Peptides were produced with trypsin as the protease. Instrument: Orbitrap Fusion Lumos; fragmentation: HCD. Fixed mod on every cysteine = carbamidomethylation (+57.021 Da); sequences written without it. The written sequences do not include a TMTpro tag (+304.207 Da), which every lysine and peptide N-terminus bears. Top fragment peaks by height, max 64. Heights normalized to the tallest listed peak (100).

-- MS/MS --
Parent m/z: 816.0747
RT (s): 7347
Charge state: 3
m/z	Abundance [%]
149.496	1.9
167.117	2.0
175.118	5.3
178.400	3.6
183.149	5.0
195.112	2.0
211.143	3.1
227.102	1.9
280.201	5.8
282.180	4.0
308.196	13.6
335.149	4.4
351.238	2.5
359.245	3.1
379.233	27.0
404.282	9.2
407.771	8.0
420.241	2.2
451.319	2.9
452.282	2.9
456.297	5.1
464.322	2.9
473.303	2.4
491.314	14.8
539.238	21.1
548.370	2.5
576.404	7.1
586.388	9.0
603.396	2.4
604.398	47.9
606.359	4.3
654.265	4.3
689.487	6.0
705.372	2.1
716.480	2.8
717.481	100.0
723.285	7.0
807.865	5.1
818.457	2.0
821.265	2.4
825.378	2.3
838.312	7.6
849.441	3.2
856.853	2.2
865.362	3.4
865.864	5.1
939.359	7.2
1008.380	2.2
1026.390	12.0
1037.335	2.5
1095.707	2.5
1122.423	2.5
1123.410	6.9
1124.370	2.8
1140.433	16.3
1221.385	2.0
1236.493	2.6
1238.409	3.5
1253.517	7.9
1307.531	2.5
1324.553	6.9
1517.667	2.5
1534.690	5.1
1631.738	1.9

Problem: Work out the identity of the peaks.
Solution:
y1 175.118
y2 335.149
y4 539.238
y5 654.265
y6 821.265
y8 1037.335
y9 1124.370
y10 1238.409
y15 2+ 865.362
b1 404.282
b2 491.314
b3 604.398
b4 717.481
b8 1095.707
y6-H3PO4 723.285
y7-H3PO4 838.312
y8-H3PO4 939.359
y9-H3PO4 1026.390
y10-H3PO4 1140.433
y10-NH3 1221.385
y11-H3PO4 1253.517
y12-H3PO4 1324.553
y14-H3PO4 1534.690
y15-H3PO4 1631.738
y15-NH3 2+ 856.853
b2-H2O 473.303
b3-H2O 586.388
a3 576.404
a4 689.487
int. PP-CO 167.117
int. IP-CO 183.149
int. PP 195.112
int. IP 211.143
int. PIA 282.180
int. IPP 308.196
int. PPIA 379.233
int. PPIALN 606.359
y15 2+ isotope 865.864

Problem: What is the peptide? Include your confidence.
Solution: VSIIPPIALNSTDS[+79.9663]DGFCR
Posterior probability: 0.99

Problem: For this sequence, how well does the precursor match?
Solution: The error is +3.6 ppm relative to the theoretical m/z of 816.0718.

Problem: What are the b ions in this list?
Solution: b1, b2, b3, b4 and b8.

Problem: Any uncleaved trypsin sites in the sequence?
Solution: Missed cleavages: none.

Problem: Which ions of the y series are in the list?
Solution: y1, y2, y4, y5, y6, y8, y9, y10 and y15.